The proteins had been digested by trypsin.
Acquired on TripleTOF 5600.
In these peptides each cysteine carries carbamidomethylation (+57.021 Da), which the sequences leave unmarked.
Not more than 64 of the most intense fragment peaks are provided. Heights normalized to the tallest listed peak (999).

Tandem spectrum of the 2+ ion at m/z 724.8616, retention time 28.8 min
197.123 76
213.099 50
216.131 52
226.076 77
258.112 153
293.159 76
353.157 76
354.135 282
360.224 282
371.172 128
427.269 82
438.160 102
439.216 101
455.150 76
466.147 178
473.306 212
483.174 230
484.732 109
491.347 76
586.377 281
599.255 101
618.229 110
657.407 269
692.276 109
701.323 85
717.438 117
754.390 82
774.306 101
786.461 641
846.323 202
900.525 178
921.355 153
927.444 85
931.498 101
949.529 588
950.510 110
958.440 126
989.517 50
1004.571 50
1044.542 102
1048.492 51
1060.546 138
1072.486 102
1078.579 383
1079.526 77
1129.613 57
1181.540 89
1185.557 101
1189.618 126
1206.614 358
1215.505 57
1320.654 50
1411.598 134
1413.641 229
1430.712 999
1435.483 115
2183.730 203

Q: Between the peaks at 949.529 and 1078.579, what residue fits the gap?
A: A gap of 129.050 fits glutamate (E), residue mass 129.043.

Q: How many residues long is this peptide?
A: 12 residues in total.

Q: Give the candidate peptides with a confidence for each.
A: QNQEYEALLNVK [0.99]

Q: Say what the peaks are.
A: b2-NH3 226.076, b3-H2O 353.157, b3-NH3 354.135, y3 360.224, b3 371.172, y4 473.306, b4-NH3 483.174, y5 586.377, y6 657.407, b6-H2O 774.306, y7 786.461, b7-NH3 846.323, y8-H2O 931.498, y8 949.529, b8-H2O 958.440, y9-H2O 1060.546, b9-NH3 1072.486, y9 1078.579, b10-H2O 1185.557, y10-NH3 1189.618, y10 1206.614, y11 1320.654